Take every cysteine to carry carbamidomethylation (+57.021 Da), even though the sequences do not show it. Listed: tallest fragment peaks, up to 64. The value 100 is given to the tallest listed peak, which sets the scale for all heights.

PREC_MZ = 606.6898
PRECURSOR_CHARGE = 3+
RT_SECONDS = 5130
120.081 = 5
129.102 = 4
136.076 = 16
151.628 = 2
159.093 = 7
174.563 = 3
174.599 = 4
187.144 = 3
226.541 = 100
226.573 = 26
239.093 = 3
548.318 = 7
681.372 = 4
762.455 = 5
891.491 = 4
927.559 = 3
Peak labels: y4+ = 548.318; y6+ = 762.455; y7+ = 891.491; b9+ = 927.559; imm(Y) = 136.076
Matches:
1. KLITVVAAMETLPLYR | 0.60
2. other | 0.40
Observed mass: 1817.048 Da

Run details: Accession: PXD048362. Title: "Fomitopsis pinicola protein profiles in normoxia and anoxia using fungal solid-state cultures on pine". The material is from Fomitopsis pinicola. Proteolysis: trypsin. Run on Orbitrap Exploris 480.